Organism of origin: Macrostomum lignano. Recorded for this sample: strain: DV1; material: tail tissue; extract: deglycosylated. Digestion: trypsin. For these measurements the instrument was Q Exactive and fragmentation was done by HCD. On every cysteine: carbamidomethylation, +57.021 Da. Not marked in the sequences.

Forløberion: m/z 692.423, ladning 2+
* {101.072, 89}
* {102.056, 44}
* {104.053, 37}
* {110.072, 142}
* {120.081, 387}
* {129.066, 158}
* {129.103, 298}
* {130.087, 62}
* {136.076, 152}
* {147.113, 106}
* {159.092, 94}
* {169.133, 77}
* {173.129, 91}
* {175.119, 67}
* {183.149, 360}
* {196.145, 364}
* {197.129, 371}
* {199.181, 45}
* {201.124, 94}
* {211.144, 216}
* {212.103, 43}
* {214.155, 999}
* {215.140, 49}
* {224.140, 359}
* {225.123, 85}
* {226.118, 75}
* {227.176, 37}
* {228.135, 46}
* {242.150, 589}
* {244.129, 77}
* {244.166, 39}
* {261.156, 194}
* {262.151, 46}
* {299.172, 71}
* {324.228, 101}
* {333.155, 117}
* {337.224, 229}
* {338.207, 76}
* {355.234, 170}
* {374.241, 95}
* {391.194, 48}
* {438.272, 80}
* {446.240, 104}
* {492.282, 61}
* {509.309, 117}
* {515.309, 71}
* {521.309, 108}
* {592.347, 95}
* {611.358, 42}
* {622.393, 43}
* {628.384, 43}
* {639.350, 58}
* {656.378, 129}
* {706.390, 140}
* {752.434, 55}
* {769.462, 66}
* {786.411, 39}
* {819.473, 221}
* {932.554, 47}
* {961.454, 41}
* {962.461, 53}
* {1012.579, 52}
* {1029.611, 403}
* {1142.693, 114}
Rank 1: QILPILNAFINK
Confidence in the match: secure, 99%
Other candidates: none
PTMs: none
Matched intensity: 72%
Bonds covered: 10 of 11
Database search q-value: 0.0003
Protein: Parkin coregulated gene protein (A0A1I8HRC5)
Protein positions: 168-179
Observed mass: 1382.831 Da
Peaks accounted for: 147.11 y1 +K, 261.16 y2 +N, 374.24 y3 +I, 521.31 y4 +F, 592.35 y5 +A, 706.39 y6 +N, 819.47 y7 +L, 932.55 y8 +I, 1029.61 y9 +P, 515.31 y9(2+), 1142.69 y10 +L, 242.15 b2 +QI, 355.23 b3 +L, 129.10 y1-H2O, 130.09 y1-NH3, 244.13 y2-NH3, 1012.58 y9-NH3, 224.14 b2-H2O, 225.12 b2-NH3, 337.22 b3-H2O, 338.21 b3-NH3, 101.07 a1, 214.16 a2, 183.15 internal LP-CO, 199.18 internal IL-CO, 211.14 internal LP, 227.18 internal IL, 228.14 internal LN, 299.17 internal LNA, 324.23 internal ILP, 333.16 internal NAF, 438.27 internal PILN, 446.24 internal LNAF, 509.31 internal PILNA, 656.38 internal PILNAF, 120.08 immonium F